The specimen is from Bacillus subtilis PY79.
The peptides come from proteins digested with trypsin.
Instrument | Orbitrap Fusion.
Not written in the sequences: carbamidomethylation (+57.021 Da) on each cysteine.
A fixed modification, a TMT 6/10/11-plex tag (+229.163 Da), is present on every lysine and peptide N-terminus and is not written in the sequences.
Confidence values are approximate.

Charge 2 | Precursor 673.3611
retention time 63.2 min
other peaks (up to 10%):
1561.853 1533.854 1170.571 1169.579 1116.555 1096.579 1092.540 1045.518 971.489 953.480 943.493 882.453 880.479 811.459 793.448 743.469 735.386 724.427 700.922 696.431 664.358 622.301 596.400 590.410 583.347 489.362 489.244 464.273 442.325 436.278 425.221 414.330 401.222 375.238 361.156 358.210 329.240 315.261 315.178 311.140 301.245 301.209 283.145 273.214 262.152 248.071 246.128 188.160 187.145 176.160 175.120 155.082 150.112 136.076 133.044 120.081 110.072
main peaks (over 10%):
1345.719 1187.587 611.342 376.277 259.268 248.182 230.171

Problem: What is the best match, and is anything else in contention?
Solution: AYFISCLSR
Estimated probability: 0.99
Also possible: -

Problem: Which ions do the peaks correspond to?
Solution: imm(F) = 120.081, imm(C(cam)) = 133.044, imm(Y) = 136.076, y1 = 175.120, tag ion = 230.171, y2 = 262.152, a1 = 273.214, b1 = 301.209, y3-NH3 = 358.210, int ISC = 361.156, y3 = 375.238, a2 = 436.278, b2 = 464.273, a3 = 583.347, b3 = 611.342, y5 = 622.301, prec-H2O^2 = 664.358, a4 = 696.431, b4 = 724.427, y6 = 735.386, b5-H2O = 793.448, b5 = 811.459, y7 = 882.453, a6 = 943.493, b6-H2O = 953.480, b6 = 971.489, y8 = 1045.518, prec = 1345.719

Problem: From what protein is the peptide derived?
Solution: Negative transcriptional regulator PadR (padR, P94443), residues 102 to 110.

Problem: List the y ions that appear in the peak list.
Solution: y1, y2, y3, y5, y6, y7 and y8.

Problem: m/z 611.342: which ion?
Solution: The peak at m/z 611.342 comes from b3, that is, the first 3 residues (AYF), charge 1+.